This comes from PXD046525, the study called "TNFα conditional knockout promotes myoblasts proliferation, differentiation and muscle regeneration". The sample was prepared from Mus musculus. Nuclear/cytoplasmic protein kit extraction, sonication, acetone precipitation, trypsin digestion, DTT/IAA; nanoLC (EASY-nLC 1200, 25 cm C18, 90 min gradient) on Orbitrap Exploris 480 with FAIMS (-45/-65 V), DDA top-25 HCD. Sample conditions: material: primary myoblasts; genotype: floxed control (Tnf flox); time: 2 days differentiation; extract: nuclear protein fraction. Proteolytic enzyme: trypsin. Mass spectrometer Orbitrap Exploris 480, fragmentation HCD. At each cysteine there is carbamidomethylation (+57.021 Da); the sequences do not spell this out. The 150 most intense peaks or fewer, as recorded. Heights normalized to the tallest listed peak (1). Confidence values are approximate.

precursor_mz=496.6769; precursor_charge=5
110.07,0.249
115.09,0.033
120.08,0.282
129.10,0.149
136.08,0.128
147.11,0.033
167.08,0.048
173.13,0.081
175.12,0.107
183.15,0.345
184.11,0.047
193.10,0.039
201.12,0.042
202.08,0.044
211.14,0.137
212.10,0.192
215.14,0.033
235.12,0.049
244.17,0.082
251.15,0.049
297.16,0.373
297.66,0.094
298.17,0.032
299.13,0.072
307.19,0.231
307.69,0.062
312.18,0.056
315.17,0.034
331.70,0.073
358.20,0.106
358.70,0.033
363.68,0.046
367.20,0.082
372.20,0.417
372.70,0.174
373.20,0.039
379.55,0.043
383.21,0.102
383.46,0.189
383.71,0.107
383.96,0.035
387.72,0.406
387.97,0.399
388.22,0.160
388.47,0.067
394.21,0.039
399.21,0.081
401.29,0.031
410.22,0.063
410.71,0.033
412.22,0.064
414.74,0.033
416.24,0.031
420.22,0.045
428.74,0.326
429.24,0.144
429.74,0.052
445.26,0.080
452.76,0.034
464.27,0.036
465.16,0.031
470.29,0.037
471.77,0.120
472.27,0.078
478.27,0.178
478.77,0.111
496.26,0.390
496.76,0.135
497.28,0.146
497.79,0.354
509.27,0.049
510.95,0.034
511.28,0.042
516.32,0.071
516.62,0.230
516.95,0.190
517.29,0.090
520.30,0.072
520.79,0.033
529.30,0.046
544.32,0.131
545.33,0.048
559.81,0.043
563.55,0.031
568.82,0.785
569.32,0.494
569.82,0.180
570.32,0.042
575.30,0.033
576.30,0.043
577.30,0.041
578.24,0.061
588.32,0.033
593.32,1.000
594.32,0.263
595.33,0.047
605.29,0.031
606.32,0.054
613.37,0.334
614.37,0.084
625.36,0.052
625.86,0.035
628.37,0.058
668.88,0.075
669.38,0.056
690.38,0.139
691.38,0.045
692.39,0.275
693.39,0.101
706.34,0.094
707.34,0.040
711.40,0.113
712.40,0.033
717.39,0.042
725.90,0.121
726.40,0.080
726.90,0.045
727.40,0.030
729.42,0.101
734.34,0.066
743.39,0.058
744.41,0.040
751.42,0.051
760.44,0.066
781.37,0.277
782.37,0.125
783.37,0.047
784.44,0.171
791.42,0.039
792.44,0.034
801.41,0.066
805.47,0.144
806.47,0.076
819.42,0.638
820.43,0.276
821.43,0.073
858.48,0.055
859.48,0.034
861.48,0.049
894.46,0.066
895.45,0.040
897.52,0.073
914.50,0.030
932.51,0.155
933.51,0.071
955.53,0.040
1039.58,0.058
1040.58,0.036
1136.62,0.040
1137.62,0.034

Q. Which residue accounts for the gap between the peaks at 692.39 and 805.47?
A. The residue mass of leucine or isoleucine (L/I) is 113.08, which matches the gap of 113.08.

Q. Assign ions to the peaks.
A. y(1) +R = 175.12, y(2) +H = 312.18, y(3) +S = 399.21, y(5) +PP = 593.32, y(5)^2 = 297.16, y(6) +V = 692.39, y(7) +L = 805.47, y(8)^2 +H = 471.77, y(9) +P = 1039.58, y(9)^2 = 520.30, y(10) +P = 1136.62, y(10)^2 = 568.82, y(10)^3 = 379.55, y(11)^2 +L = 625.36, y(12)^2 +S = 668.88, y(13)^2 +N = 725.90, y(14)^3 +P = 516.62, b(4) = 470.29, b(6) +GY = 690.38, b(7) +E = 819.42, b(7)^2 = 410.22, b(8) +L = 932.51, y(5)-H2O = 575.30, y(9)-H2O^2 = 511.28, y(10)-H2O^2 = 559.81, y(13)-NH3^2 = 717.39, b(7)-H2O = 801.41, b(8)-H2O = 914.50, SL-CO internal = 173.13, LP-CO internal = 183.15, PN-CO internal = 184.11, SL internal = 201.12, NS internal = 202.08, LP internal = 211.14, PN internal = 212.10, PH internal = 235.12, HL internal = 251.15, PNS internal = 299.13, NSL internal = 315.17, LPNS internal = 412.22, LPPH internal = 445.26, DGYE internal = 465.16, PNSLP internal = 509.27, PPHLV internal = 544.32, PNSLPP internal = 606.32, imm H = 110.07, imm Y = 136.08, y(5)^2 M+1 = 297.66, b(7)^2 M+1 = 410.71, y(8)^2 M+1 = 472.27, y(14)^3 M+1 = 516.95, y(14)^3 M+2 = 517.29, y(9)^2 M+1 = 520.79, PPHLV internal M+1 = 545.33, y(10)^2 M+1 = 569.32, y(10)^2 M+2 = 569.82, y(10)^2 M+3 = 570.32, y(5) M+1 = 594.32, y(5) M+2 = 595.33, y(11)^2 M+1 = 625.86, y(12)^2 M+1 = 669.38, b(6) M+1 = 691.38, y(6) M+1 = 693.39, y(13)^2 M+1 = 726.40, y(13)^2 M+2 = 726.90, y(13)^2 M+3 = 727.40, y(7) M+1 = 806.47, b(7) M+1 = 820.43, b(7) M+2 = 821.43, b(8) M+1 = 933.51, y(9) M+1 = 1040.58, y(10) M+1 = 1137.62

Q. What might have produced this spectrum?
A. {"IKLDGYELPNSLPPHLVPPSHR": "99%"}